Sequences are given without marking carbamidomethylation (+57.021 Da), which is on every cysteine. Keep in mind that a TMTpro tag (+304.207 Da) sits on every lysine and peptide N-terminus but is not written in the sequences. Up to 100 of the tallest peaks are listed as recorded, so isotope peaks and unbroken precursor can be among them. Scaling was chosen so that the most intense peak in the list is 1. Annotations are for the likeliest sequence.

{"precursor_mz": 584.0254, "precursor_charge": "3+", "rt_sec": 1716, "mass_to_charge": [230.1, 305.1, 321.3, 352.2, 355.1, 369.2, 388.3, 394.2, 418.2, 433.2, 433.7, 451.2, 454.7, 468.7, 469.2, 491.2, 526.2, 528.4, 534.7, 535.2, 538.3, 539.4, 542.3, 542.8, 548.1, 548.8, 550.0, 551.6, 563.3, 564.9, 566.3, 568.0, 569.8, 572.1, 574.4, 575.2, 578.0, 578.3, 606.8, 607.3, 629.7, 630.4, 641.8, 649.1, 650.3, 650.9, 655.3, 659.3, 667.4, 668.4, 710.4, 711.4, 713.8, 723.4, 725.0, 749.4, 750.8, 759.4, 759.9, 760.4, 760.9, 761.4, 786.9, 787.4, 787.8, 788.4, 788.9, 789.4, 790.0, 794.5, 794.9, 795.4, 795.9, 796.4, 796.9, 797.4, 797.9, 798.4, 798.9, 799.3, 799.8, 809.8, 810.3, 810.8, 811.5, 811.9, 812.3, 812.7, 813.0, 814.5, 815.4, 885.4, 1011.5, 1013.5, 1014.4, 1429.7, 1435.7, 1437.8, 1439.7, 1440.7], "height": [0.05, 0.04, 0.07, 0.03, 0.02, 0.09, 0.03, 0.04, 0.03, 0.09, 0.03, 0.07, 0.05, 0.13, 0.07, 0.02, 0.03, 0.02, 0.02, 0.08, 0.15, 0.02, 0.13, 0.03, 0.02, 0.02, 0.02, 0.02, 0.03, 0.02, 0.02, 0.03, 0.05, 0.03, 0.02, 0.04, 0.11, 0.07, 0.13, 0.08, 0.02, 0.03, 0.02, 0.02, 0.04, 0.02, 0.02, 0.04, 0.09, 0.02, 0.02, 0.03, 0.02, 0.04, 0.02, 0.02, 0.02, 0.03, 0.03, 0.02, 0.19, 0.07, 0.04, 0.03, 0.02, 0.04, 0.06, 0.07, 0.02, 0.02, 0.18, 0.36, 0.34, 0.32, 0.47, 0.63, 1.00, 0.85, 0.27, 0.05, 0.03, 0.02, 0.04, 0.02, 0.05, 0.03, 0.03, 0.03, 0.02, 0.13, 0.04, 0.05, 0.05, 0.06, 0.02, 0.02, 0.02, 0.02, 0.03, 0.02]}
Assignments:
451.2 y(1) +K
538.3 y(2) +S
667.4 y(3) +E
814.5 y(4) +F
885.4 y(5) +A
1013.5 y(6) +Q
369.2 b(1)²⁺ +K
468.7 b(3)²⁺ +QA
542.3 b(4)²⁺ +F
606.8 b(5)²⁺ +E
433.2 b(2)²⁺ or y(1)-H2O
578.0 prec-H2O³⁺
539.4 y(2) iso1
668.4 y(3) iso1
815.4 y(4) iso1
1014.4 y(6) iso1
Candidate peptides: {"KQAFESK": "99%"}
Mods: only the fixed ones
Molecular formula: C61[13C]21H135N13[15N]6O21
Precursor error: -3.6 ppm
Bond coverage: 6 of 6
Source protein: GTPase IMAP family member 2 (GIMAP2, Q9UG22)
Residues: 45-51
Species: Homo sapiens
Measured neutral mass: 1749.054 Da
Order not fixed by the main ion series: none

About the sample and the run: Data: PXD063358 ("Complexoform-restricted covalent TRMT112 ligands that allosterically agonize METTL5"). Species: Homo sapiens. The sample: strain: Ramos; material: cells; extract: streptavidin enrichment of probe-labelled proteins (protein-directed ABPP); method: TMT multiplex, MS3, Orbitrap; multiplexed conditions: DMSO or competitors FWG-1A, FWG-1B, FWG-2A, FWG-2B (50 µM, 3 h) followed by alkyne probes FWG-3A, FWG-3B, FWG-4A, FWG-4B (10 µM, 1 h); fraction: 09. Protease: trypsin. The fragments were produced by CID. MS2 resolution: low (0.5 m/z tolerance).